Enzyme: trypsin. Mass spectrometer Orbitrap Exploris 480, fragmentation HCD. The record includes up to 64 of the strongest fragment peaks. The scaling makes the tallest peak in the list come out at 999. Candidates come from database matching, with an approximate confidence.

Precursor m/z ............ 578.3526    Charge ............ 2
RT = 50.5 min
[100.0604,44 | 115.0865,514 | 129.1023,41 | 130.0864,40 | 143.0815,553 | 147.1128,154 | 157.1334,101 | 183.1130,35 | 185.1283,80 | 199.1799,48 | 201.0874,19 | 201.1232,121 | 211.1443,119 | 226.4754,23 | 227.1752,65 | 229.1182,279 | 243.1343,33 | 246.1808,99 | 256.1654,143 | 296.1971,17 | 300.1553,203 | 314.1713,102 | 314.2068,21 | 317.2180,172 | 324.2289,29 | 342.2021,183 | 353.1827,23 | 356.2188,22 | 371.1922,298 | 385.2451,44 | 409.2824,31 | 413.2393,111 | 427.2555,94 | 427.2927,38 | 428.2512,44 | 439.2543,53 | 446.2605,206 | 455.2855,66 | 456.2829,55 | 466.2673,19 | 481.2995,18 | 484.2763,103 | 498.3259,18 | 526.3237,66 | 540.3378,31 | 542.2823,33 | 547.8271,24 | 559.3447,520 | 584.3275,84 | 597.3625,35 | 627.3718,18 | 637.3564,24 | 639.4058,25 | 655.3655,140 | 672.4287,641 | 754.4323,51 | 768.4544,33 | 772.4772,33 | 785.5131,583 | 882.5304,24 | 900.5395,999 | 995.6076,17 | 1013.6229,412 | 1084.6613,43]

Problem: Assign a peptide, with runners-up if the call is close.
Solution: AALDLILEAVK, confident, 99%

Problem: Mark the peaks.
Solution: 147.11 = y(1), 246.18 = y(2), 317.22 = y(3), 446.26 = y(4), 559.34 = y(5), 672.43 = y(6), 785.51 = y(7), 900.54 = y(8), 1013.62 = y(9), 1084.66 = y(10), 143.08 = b(2), 256.17 = b(3), 371.19 = b(4), 484.28 = b(5), 597.36 = b(6), 129.10 = y(1)-H2O, 130.09 = y(1)-NH3, 428.25 = y(4)-H2O, 882.53 = y(8)-H2O, 995.61 = y(9)-H2O, 353.18 = b(4)-H2O, 466.27 = b(5)-H2O, 115.09 = a(2), 456.28 = a(5), 157.13 = int. AL-CO, 185.13 = int. AL, 199.18 = int. LI-CO, 201.09 = int. EA, 201.12 = int. LD-CO, 227.18 = int. LI, 229.12 = int. LD, 243.13 = int. LE, 300.16 = int. ALD, 314.17 = int. LEA, 342.20 = int. LDL, 356.22 = int. ILE, 413.24 = int. ALDL, 427.26 = int. ILEA, 455.29 = int. LDLI

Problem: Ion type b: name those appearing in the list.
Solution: b2, b3, b4, b5 and b6.

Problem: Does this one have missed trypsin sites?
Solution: No missed cleavages.

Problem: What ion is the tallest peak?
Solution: What appears at m/z 900.5395 is y(8), namely the last 8 residues (DLILEAVK), charge 1+.